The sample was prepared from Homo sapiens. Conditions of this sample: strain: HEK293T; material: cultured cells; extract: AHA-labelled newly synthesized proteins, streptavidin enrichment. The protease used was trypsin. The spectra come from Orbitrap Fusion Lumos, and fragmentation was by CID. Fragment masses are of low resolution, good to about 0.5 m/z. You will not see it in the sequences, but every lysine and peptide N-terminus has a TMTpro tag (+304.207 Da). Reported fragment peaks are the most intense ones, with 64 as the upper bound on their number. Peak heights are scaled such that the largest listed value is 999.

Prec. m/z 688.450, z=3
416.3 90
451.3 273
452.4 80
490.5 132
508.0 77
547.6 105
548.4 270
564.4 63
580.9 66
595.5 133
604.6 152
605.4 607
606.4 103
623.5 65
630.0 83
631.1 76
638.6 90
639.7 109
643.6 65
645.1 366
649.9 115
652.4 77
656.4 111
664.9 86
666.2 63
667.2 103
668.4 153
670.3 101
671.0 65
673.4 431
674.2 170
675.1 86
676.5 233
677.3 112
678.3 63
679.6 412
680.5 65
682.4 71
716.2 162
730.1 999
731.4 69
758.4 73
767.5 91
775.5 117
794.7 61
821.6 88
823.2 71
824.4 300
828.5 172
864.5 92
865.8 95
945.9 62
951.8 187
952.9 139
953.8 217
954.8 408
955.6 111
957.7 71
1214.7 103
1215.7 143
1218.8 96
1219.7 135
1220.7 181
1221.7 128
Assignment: LEKPIVGIPGK
Confidence: secure, 99%
Modified residues: only the fixed ones
Elemental formula: C78[13C]21H170N16[15N]6O23
Source protein: Copine-8 (CPNE8, Q86YQ8)
Precursor neutral mass: 2062.328 Da
Matched peaks: [(730.1, "b8(2+)"), (605.4, "y3"), (673.4, "b7(2+)"), (645.1, "b6(2+)"), (451.3, "y1"), (951.8, "a3"), (595.5, "b5(2+)"), (490.5, "b3(2+)"), (775.5, "y5"), (606.4, "y3 M+1"), (452.4, "y1 M+1")]